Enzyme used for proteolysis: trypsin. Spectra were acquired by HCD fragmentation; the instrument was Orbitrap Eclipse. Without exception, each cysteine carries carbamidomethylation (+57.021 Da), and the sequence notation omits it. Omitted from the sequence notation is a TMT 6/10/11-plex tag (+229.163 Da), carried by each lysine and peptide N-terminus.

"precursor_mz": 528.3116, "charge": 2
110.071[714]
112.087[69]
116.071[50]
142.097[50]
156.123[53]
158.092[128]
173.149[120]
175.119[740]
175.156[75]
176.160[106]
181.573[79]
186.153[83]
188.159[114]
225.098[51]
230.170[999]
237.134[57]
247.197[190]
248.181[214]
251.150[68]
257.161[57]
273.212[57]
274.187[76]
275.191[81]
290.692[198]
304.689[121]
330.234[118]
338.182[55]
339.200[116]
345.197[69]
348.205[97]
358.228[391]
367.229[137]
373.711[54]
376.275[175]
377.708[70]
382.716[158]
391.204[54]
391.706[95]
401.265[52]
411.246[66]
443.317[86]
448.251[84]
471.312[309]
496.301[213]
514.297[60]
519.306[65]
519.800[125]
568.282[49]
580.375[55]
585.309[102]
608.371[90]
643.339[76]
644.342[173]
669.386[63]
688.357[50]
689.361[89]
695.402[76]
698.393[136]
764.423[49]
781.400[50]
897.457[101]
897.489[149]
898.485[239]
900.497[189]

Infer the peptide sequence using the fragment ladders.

The precursor m/z of 528.3116 at charge 2+ translates to a neutral mass of 1054.609 Da.

y series from the C-terminal end, starting value H2O + H+ (19.018):
y1 175.119: +156.101 = R
y2 274.187: +99.068 = V
y4 448.251: +174.064 = tentatively S + S
y5 585.309: +137.058 = H
y6 698.393: +113.084 = L/I
Delta (MH+ - last y): 357.22 = Q with the terminal +229.16

Reading the b ions from the N-terminus, with a proton (1.007) as the start:
b1 358.228: +357.221 = Q with the terminal +229.16
b2 471.312: +113.084 = L/I
b3 608.371: +137.059 = H
b4 695.402: +87.031 = S
(MH+ - H2O) less the final b ion: 342.20 = a gap, left open

Across the two ladders, b 695.402 to the complement of y 274.187: 87.03 = S

Result: QLHSSVR, 1054.609 Da (calculated). The masses do not tell L from I, so that choice is not read from the ladders.

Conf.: 99%
Peak identities: y1 (175.119) | y2 (274.187) | y4 (448.251) | y5 (585.309) | y6 (698.393) | b1 (358.228) | b2 (471.312) | b3 (608.371) | b4 (695.402) | b4^2 (348.205) | y1-NH3 (158.092) | y2-NH3 (257.161) | y5-NH3 (568.282) | b4-H2O^2 (339.200) | b5-H2O (764.423) | b5-H2O^2 (382.716) | a1 (330.234) | a2 (443.317) | a3 (580.375) | precursor-H2O^2 (519.306) | precursor-NH3^2 (519.800) | HS internal (225.098) | LH internal (251.150) | LHS internal (338.182) | immonium H (110.071) | immonium R-NH3 (112.087) | intact tag (230.170)